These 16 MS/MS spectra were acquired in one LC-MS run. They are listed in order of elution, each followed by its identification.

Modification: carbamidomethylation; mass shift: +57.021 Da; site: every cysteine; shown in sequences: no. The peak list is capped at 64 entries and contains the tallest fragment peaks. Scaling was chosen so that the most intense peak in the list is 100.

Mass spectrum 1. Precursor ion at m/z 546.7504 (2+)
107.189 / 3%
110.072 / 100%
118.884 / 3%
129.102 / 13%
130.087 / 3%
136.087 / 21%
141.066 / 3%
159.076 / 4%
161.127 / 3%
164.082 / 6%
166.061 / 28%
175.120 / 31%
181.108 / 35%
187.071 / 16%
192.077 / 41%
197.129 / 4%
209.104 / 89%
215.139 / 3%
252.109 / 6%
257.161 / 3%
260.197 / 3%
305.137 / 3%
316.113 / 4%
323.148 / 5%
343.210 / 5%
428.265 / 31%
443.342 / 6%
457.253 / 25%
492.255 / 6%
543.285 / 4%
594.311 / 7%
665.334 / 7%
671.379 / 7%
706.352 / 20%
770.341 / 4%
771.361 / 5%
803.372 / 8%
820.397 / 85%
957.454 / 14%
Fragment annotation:
y1 +R: 175.12
y4 +M[Oxidation]AV: 492.26
y6 +YD: 770.34
b2 +AH: 209.10
b3 +N: 323.15
y2-NH3: 257.16
y4-CH4SO: 428.27
y6-CH4SO: 706.35
y7-CH4SO: 820.40
y8-CH4SO: 957.45
b3-H2O: 305.14
a2: 181.11
int HN: 252.11
imm H: 110.07
Proposed peptide: AHNYDM[Oxidation]AVR
Certainty: firm

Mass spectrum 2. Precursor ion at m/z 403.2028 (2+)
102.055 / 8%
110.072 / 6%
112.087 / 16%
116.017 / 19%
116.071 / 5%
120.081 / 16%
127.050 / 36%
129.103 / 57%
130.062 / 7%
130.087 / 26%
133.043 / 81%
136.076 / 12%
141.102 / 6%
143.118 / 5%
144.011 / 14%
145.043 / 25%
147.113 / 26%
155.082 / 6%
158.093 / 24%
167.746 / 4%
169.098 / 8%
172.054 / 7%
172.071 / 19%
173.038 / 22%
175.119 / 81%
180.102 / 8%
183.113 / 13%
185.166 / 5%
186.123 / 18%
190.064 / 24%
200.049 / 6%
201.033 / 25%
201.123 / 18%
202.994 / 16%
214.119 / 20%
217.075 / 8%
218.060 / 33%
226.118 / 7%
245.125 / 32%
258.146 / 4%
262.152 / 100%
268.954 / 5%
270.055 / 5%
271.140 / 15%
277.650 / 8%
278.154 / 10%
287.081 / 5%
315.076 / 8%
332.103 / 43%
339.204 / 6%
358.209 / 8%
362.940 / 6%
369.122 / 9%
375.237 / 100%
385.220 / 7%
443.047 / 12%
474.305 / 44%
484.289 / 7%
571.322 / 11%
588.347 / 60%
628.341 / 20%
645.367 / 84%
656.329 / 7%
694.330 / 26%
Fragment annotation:
y1 +R: 175.12
y2 +S: 262.15
y3 +I: 375.24
y4 +V: 474.31
y5 +N: 588.35
y6 +G: 645.37
b2 +CG: 218.06
b3 +N: 332.10
y1-NH3: 158.09
y2-NH3: 245.13
y3-NH3: 358.21
y5-NH3: 571.32
y6-NH3: 628.34
b2-H2O: 200.05
b3-NH3: 315.08
a1: 133.04
a2: 190.06
int GN: 172.07
int IS-H2O: 183.11
int NV-CO: 186.12
int IS: 201.12
int NV: 214.12
int GNV: 271.14
imm R-NH3: 112.09
Proposed peptide: CGNVISR
Certainty: firm

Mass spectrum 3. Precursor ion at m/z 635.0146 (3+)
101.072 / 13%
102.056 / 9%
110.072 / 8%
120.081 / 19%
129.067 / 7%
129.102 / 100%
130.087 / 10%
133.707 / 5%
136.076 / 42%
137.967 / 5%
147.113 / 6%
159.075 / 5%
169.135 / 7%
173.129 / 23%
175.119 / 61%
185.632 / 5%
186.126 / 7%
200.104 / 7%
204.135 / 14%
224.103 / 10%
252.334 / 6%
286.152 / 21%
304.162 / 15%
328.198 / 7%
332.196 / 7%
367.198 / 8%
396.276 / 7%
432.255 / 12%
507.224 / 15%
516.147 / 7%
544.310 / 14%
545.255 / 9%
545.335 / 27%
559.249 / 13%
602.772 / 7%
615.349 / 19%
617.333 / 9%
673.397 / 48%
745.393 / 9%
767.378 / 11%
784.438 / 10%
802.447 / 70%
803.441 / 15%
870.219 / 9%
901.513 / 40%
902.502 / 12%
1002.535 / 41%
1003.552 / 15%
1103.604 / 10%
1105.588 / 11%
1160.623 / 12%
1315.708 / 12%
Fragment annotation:
y1 +R: 175.12
y2 +E: 304.16
y3 +K: 432.26
y4 +L: 545.34
y5 +Q: 673.40
y6 +E: 802.45
y7 +V: 901.51
y9 +TT: 1103.60
y10 +G: 1160.62
b6: 544.31
b7 +A: 615.35
b11: 1002.54
y2-H2O: 286.15
y5-H2O++: 328.20
y6-H2O: 784.44
int GT: 159.08
int AQ: 200.10
imm Q: 101.07
imm E: 102.06
Proposed peptide: KSGTGLAQGTTVEQLKER
Certainty: firm

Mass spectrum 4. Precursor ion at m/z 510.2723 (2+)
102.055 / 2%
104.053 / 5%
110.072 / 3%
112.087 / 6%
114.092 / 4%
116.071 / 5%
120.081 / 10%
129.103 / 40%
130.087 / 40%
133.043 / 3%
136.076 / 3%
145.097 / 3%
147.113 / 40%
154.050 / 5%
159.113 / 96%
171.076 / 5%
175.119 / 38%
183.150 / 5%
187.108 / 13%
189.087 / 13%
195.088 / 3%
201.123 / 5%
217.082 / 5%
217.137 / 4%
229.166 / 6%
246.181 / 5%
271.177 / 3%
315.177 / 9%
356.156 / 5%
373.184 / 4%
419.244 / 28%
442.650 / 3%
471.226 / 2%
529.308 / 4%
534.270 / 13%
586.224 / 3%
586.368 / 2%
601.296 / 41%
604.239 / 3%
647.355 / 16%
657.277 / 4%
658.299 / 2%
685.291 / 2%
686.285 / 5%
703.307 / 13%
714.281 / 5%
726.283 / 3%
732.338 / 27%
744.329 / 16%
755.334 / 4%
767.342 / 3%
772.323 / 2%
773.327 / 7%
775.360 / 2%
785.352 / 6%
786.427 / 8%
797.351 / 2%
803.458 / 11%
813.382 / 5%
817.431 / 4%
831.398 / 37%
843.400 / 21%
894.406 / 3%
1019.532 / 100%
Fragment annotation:
y1 +R: 175.12
y3 +MI: 419.24
y4 +D: 534.27
y5 +L: 647.36
y6 +R: 803.46
b2 +SE: 217.08
b3 +R: 373.18
b5 +LD: 601.30
b6 +M: 732.34
y2-NH3: 271.18
y5-H2O++: 315.18
y6-NH3: 786.43
b3-NH3: 356.16
a2: 189.09
p: 1019.53
imm E: 102.06
imm M: 104.05
imm R-NH3: 112.09
Proposed peptide: SERLDMIR
Certainty: firm

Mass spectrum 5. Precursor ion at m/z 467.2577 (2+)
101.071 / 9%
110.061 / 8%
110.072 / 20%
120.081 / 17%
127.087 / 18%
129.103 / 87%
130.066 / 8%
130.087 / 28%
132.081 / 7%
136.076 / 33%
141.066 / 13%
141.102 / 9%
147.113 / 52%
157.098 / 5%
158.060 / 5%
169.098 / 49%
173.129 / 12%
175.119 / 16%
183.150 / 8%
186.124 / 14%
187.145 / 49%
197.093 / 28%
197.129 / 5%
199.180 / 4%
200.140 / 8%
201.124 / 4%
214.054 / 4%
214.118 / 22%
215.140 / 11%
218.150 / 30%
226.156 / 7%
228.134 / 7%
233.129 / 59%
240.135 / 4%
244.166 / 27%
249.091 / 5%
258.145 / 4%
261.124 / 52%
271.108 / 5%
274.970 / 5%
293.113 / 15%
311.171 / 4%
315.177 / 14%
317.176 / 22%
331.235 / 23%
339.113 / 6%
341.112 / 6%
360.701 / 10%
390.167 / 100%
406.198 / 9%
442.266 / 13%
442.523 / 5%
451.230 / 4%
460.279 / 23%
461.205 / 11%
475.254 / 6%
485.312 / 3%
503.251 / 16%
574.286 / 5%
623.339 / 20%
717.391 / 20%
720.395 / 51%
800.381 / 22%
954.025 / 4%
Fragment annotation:
y1 +K: 147.11
y2 +A: 218.15
y3 +I: 331.24
y4 +E: 460.28
y5 +Y: 623.34
y6 +P: 720.40
y6++: 360.70
b2 +VN: 214.12
b3 +P: 311.17
y1-H2O: 129.10
y1-NH3: 130.09
y2-H2O: 200.14
y2-NH3: 201.12
y4-H2O: 442.27
b2-NH3: 197.09
a2: 186.12
int PYE: 390.17
int YEI: 406.20
int PYEI: 503.25
int PYEIA: 574.29
imm Y: 136.08
Proposed peptide: VNPYEIAK
Certainty: firm

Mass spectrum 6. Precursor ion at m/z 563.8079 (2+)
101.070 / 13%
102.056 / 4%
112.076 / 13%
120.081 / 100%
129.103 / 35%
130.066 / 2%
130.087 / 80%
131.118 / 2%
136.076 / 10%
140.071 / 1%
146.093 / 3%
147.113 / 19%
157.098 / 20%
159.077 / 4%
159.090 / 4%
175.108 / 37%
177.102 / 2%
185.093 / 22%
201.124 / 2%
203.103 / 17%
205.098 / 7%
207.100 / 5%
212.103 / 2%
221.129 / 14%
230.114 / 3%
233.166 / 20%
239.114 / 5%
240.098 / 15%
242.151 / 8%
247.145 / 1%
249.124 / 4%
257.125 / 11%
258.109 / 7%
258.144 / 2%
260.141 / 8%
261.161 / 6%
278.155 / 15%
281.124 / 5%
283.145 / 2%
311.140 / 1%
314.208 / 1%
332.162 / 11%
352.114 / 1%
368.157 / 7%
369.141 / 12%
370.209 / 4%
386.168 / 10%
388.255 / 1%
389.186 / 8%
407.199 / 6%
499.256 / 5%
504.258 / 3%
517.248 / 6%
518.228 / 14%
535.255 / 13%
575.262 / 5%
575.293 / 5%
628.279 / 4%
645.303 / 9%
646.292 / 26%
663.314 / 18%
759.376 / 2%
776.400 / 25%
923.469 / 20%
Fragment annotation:
y1 +K: 147.11
y4 +GNW: 504.26
y5 +A: 575.29
y1-H2O: 129.10
y1-NH3: 130.09
b7-H2O: 776.40
int IAG: 242.15
imm F: 120.08
imm Y: 136.08
imm W: 159.09
Proposed peptide: KYFIAGNWK
Certainty: good
Probably mixed in: TTFLQQEMK/2 at m/z 563.29, with b2 203.10, y2 278.16, y3 407.20, y4 535.26, y5 663.31, y7 923.47

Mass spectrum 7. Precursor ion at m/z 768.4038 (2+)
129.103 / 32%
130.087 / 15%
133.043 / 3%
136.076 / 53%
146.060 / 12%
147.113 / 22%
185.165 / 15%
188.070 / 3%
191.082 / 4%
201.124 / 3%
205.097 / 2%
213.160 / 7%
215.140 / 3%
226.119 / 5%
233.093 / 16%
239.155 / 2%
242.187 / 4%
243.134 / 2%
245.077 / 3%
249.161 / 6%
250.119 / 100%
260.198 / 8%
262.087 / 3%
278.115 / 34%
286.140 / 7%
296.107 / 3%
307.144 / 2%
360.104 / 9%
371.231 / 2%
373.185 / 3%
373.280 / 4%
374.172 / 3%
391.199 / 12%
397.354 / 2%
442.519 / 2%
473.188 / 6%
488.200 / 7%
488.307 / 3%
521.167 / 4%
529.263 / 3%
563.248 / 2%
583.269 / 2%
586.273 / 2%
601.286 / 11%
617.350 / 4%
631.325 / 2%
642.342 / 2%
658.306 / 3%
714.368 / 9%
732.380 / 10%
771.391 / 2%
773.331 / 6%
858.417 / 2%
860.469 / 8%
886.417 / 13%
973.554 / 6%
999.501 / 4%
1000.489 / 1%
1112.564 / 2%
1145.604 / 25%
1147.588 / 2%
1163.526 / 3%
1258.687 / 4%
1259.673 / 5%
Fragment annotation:
y1 +K: 147.11
y2 +L: 260.20
y3 +L: 373.28
y4 +D: 488.31
y5 +E: 617.35
y6 +D: 732.38
y7 +K: 860.47
y8 +I: 973.55
y10 +GD: 1145.60
y11 +I: 1258.69
b2 +NY: 278.12
b3 +I: 391.20
b5 +GD: 563.25
b10: 1163.53
y1-H2O: 129.10
y1-NH3: 130.09
y2-H2O: 242.19
y6-H2O: 714.37
b3-H2O: 373.19
b3-NH3: 374.17
a2: 250.12
int DE: 245.08
int IGD: 286.14
int DED: 360.10
int DEDL: 473.19
int KDED: 488.20
imm Y: 136.08
Proposed peptide: NYIGDIKDEDLLK
Certainty: firm

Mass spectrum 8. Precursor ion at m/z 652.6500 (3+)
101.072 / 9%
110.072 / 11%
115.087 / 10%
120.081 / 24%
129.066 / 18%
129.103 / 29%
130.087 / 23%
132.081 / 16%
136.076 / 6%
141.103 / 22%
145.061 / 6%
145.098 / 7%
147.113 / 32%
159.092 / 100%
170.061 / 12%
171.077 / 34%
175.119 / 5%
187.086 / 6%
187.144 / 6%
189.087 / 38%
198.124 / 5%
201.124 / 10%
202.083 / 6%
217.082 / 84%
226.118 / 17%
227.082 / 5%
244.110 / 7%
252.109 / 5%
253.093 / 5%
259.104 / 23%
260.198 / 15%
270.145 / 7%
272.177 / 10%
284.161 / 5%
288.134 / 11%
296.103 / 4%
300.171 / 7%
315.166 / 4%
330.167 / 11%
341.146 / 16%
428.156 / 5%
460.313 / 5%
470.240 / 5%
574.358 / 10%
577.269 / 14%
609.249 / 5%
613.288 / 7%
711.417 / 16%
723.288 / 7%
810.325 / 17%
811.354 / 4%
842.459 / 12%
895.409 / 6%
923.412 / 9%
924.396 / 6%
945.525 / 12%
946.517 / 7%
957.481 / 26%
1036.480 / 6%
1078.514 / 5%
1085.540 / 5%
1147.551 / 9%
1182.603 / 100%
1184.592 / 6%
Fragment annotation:
y1 +K: 147.11
y2 +I: 260.20
y3++ +L: 187.14
y4 +S: 460.31
y5 +N: 574.36
y6 +H: 711.42
y7 +M: 842.46
y8 +D: 957.48
y9 +Q: 1085.54
y10 +P: 1182.60
b2 +TD: 217.08
b3 +L: 330.17
y1-H2O: 129.10
y1-NH3: 130.09
y8-H2O++: 470.24
a2: 189.09
int GS: 145.06
int PQ-CO: 198.12
int SL: 201.12
int SN: 202.08
int PQ: 226.12
int WG: 244.11
int HN: 252.11
int GSN: 259.10
int LW-CO: 272.18
int LW: 300.17
int NSL: 315.17
int PQD: 341.15
int PQDMH: 609.25
int PQDMHN: 723.29
imm Q: 101.07
imm H: 110.07
imm W: 159.09
Proposed peptide: TDLWGSNPQDMHNSLIK
Certainty: firm

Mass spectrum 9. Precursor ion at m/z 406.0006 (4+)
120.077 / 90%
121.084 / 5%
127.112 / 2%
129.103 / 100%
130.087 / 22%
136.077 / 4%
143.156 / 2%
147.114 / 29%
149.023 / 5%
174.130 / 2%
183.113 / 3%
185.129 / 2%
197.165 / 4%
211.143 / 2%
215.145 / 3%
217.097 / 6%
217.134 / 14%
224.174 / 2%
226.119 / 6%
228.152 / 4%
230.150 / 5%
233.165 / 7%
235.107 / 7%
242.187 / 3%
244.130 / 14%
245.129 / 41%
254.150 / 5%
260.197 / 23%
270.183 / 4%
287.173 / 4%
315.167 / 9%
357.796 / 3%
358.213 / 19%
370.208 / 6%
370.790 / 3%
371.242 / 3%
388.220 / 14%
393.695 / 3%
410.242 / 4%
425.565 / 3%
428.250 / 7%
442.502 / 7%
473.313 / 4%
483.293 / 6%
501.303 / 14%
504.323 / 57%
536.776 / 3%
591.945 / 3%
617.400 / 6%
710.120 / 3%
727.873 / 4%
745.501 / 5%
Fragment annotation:
y1 +K: 147.11
y2 +I: 260.20
y4 +PF: 504.32
y5 +I: 617.40
y6 +K: 745.50
b2 +TK: 230.15
b3 +G: 287.17
b4 +T: 388.22
b5 +I: 501.30
y1-H2O: 129.10
y1-NH3: 130.09
y2-H2O: 242.19
b4-H2O: 370.21
b5-H2O: 483.29
a5: 473.31
int IPF: 358.21
Proposed peptide: TKGTIIFDKIPFIK
Certainty: firm

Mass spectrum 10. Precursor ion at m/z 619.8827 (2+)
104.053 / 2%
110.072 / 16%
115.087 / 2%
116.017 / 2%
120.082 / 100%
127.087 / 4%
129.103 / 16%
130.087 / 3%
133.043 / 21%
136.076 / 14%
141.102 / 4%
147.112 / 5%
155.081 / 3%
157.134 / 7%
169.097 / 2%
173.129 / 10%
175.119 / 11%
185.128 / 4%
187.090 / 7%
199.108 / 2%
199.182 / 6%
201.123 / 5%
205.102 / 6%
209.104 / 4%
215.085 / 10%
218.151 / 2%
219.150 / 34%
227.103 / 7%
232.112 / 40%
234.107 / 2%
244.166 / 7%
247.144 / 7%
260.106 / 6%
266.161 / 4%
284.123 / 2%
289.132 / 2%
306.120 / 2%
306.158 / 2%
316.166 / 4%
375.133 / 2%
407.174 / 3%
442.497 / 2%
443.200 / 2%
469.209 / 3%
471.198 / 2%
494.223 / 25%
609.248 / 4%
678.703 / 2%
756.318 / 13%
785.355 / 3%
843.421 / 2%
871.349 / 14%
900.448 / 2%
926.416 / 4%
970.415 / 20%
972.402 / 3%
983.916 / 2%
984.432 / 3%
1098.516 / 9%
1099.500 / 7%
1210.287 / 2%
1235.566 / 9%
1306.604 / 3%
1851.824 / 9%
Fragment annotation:
y1 +K: 147.11
y2 +P: 244.17
b2 +AL: 185.13
y1-H2O: 129.10
y1-NH3: 130.09
a2: 157.13
imm M: 104.05
Proposed peptide: ALLM[Oxidation]AGPLLVPK
Certainty: good
Probably mixed in: FVCVDGPEFDAHKVDFDGMMR/4 at m/z 618.78, with y1 175.12, b2 247.14, y2 306.16, b3 407.17, y4 494.22, y5 609.25, y6 756.32, y7 871.35, y8 970.42, y10 1235.57, y11 1306.60, y16 1851.82

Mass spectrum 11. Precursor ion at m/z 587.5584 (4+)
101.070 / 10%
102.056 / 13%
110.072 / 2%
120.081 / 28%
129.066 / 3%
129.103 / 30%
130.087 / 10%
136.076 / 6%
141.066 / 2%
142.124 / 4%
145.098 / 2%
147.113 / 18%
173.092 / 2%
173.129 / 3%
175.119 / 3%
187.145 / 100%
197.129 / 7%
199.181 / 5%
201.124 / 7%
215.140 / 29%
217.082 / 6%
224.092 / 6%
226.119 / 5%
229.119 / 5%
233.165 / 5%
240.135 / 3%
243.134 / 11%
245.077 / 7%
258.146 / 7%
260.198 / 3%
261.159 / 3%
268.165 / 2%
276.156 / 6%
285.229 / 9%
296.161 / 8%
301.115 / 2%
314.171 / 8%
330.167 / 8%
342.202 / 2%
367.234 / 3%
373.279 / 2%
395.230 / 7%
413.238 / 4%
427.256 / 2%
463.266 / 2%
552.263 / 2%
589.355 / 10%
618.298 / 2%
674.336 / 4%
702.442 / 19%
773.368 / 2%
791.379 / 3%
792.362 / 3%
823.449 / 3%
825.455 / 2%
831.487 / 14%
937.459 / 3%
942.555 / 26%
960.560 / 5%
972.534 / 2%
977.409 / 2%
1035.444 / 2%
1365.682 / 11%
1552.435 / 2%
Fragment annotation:
y1 +K: 147.11
y2 +E: 276.16
y8: 937.46
y13: 1365.68
b2 +EI: 243.13
b3 +A: 314.17
b4 +V: 413.24
y1-H2O: 129.10
y1-NH3: 130.09
y2-H2O: 258.15
y6-NH3++: 330.17
y7-NH3: 773.37
y13-H2O++: 674.34
b3-H2O: 296.16
b4-H2O: 395.23
a1: 102.06
a2: 215.14
int GGAD: 301.12
int LLD: 342.20
imm F: 120.08
Proposed peptide: EIAVLLDEVGGADKFNTGEIEK
Certainty: good

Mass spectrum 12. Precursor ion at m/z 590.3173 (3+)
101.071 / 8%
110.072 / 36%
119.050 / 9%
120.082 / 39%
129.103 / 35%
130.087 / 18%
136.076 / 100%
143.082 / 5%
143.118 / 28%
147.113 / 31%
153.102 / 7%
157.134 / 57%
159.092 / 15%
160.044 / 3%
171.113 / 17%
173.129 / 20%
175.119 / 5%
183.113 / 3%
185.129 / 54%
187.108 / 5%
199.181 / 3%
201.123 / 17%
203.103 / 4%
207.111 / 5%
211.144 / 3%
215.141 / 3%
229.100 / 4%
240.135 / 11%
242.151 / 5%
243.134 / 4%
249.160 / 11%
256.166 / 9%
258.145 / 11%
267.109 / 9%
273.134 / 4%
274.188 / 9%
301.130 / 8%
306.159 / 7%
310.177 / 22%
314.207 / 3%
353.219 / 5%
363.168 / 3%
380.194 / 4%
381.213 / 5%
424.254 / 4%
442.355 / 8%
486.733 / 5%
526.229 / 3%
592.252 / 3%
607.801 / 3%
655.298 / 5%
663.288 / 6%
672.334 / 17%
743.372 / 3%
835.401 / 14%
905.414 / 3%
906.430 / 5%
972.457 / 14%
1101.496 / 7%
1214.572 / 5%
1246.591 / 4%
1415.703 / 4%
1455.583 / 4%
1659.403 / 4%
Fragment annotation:
y1 +K: 147.11
y2 +Y: 310.18
y3 +A: 381.21
y5 +YQ: 672.33
y6 +Y: 835.40
y7 +H: 972.46
y7++: 486.73
y8 +E: 1101.50
y9 +L: 1214.57
y9++: 607.80
b2 +LA: 185.13
b3 +A: 256.17
y1-H2O: 129.10
y1-NH3: 130.09
b5-H2O: 424.25
a2: 157.13
int AA: 143.08
int AV-CO: 143.12
int AV: 171.11
int SL-CO: 173.13
int SL-H2O: 183.11
int VS: 187.11
int SL: 201.12
int LE-CO: 215.14
int AVS-H2O: 240.14
int AAV: 242.15
int LE: 243.13
int AVS: 258.15
int EH: 267.11
int HY-CO: 273.13
int HY: 301.13
int SLL: 314.21
int YQA: 363.17
int LEH: 380.19
int YYQA: 526.23
int HYYQ: 592.25
imm Q: 101.07
imm H: 110.07
imm Y: 136.08
Proposed peptide: LAAVSLLEHYYQAYK
Certainty: firm

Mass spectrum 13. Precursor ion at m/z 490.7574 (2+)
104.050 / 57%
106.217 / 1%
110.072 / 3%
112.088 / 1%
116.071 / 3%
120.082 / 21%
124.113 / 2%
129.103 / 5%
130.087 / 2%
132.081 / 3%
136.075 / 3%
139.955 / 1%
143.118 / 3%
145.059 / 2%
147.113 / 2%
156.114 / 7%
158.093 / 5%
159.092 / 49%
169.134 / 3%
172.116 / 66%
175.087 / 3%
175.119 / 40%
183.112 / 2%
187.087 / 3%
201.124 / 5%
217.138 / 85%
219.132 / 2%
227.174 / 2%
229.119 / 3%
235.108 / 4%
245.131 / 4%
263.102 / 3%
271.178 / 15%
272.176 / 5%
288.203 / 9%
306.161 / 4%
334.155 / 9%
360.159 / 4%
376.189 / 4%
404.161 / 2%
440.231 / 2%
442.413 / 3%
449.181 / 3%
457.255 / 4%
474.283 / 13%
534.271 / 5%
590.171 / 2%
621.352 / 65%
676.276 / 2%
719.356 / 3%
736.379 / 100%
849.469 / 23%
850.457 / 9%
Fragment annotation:
y1 +R: 175.12
y2 +I: 288.20
y3 +W: 474.28
y4 +F: 621.35
y5 +D: 736.38
y6 +L: 849.47
b2 +ML: 245.13
b3 +D: 360.16
y1-NH3: 158.09
y2-NH3: 271.18
y3-NH3: 457.26
y5-NH3: 719.36
a2: 217.14
int LD-CO: 201.12
int LD: 229.12
int DF-CO: 235.11
int DF: 263.10
int FW-CO: 306.16
int FW: 334.16
int LDF: 376.19
int DFW: 449.18
imm R-NH3: 112.09
imm F: 120.08
imm W: 159.09
Proposed peptide: MLDFWIR
Certainty: firm

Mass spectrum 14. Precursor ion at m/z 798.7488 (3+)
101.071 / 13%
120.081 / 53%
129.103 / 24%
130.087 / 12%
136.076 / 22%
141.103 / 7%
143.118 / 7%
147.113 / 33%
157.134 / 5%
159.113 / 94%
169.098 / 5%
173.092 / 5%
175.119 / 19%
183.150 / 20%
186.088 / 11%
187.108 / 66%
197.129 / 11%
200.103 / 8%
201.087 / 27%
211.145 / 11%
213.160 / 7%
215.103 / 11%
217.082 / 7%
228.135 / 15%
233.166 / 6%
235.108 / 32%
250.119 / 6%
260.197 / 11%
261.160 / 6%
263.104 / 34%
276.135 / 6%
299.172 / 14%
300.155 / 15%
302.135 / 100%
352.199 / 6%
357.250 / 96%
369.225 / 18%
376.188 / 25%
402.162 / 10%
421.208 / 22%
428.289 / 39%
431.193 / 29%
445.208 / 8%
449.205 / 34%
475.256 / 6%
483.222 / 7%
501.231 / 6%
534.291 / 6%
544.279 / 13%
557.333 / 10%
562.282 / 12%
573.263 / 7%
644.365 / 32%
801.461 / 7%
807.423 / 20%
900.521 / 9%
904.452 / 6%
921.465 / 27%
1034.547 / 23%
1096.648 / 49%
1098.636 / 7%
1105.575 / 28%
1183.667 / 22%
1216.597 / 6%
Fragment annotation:
y1 +K: 147.11
y2 +L: 260.20
y3 +P: 357.25
y4 +A: 428.29
y5 +E: 557.33
y6 +S: 644.37
y7 +Y: 807.42
y8 +N: 921.47
y9 +L: 1034.55
y10 +A: 1105.58
b2 +SV: 187.11
b3 +D: 302.14
b4 +F: 449.21
b5 +I: 562.28
y1-H2O: 129.10
y1-NH3: 130.09
y8-NH3: 904.45
b2-H2O: 169.10
b4-H2O: 431.19
b5-H2O: 544.28
a2: 159.11
a4: 421.21
a5: 534.29
int EA-CO: 173.09
int PL-CO: 183.15
int AN: 186.09
int QA: 200.10
int EA: 201.09
int PL: 211.15
int IV: 213.16
int VD: 215.10
int TD: 217.08
int VQ: 228.14
int FI-CO: 233.17
int DF-CO: 235.11
int FI: 261.16
int DF: 263.10
int VQA: 299.17
int DFI: 376.19
int ANTD: 402.16
int VDFI: 475.26
imm Q: 101.07
imm F: 120.08
imm Y: 136.08
Proposed peptide: SVDFIVANTDVQALNYSEAPLK
Certainty: firm

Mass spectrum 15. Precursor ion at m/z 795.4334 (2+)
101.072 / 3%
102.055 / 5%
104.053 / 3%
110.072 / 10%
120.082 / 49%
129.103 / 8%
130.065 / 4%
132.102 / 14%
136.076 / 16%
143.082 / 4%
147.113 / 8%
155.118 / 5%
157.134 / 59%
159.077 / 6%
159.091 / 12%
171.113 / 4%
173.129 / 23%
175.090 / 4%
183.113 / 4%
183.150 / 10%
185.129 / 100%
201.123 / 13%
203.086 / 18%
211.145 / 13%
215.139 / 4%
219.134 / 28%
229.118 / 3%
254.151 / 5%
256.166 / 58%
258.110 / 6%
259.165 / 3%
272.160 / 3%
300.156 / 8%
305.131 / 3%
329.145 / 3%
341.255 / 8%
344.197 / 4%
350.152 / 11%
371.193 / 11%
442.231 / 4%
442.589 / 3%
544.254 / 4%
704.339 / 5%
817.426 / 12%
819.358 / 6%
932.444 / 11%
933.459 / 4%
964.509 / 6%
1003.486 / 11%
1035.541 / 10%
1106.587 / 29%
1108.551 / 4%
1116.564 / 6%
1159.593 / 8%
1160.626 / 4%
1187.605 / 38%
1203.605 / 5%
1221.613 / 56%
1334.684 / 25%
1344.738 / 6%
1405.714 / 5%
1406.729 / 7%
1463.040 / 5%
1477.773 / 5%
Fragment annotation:
y1 +L: 132.10
y2 +S: 219.13
y8: 964.51
y9 +A: 1035.54
y10 +A: 1106.59
y11 +D: 1221.61
y12 +I: 1334.68
b2 +IA: 185.13
b3 +A: 256.17
b11: 1187.61
y2-H2O: 201.12
y3-H2O: 272.16
y11-H2O: 1203.61
a2: 157.13
int AA: 143.08
int AS: 159.08
int ID: 229.12
int DAA: 258.11
int AID: 300.16
int AAID: 371.19
imm E: 102.06
imm F: 120.08
Proposed peptide: IAAIDAAFREELASL
Certainty: firm

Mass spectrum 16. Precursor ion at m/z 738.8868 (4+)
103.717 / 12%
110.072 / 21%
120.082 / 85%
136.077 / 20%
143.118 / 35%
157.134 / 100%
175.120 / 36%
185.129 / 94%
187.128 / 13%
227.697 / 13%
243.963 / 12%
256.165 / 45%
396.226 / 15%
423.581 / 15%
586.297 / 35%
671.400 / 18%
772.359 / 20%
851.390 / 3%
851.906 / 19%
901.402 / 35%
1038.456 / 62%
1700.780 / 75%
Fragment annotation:
y1 +R: 175.12
y4 +FTY: 586.30
y6 +AD: 772.36
y7 +E: 901.40
y8 +H: 1038.46
y14: 1700.78
b2 +AL: 185.13
b3 +A: 256.17
a2: 157.13
imm H: 110.07
imm F: 120.08
imm Y: 136.08
Proposed peptide: ALAVSALAANIAVSSLDSFLHEADFTYR
Certainty: good

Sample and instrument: Protease used: trypsin. Instrument: Q Exactive.